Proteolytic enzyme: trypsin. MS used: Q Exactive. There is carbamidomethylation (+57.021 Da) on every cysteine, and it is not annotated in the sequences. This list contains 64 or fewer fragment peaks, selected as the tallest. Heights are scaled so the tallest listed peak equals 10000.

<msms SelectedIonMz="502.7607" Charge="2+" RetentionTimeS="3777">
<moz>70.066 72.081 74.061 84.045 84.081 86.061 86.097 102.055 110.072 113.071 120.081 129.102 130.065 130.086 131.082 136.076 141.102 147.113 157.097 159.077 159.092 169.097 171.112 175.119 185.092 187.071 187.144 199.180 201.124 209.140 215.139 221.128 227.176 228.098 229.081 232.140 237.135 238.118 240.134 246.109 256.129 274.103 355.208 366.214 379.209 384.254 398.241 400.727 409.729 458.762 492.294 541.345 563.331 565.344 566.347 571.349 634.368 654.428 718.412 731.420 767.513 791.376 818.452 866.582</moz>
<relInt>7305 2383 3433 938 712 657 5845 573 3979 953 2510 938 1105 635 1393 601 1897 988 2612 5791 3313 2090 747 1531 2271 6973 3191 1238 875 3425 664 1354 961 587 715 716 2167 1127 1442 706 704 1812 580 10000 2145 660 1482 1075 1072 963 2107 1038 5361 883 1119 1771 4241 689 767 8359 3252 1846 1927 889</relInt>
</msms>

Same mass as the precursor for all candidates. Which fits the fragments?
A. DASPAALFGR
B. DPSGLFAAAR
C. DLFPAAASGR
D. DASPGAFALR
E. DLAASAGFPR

Selected: A, DASPAALFGR. Matched b and y ions per candidate: 12 for A, 1 for B, 2 for C, 8 for D and 1 for E.

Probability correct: 0.99
Marked peaks:
y(1) 175.119
y(2) 232.140
y(3) 379.209
y(4) 492.294
y(5) 563.331
y(6) 634.368
y(7) 731.420
y(7)++ 366.214
y(8) 818.452
y(8)++ 409.729
b(2) 187.071
b(3) 274.103
y(8)-H2O++ 400.727
a(2) 159.077
a(3) 246.109
internal-PA-CO 141.102
internal-SP-CO 157.097
internal-PA 169.097
internal-SP 185.092
internal-ASP-H2O 238.118
internal-PAA 240.134
internal-ASP 256.129
Imm-P 70.066
Imm-L/I 86.097
Imm-F 120.081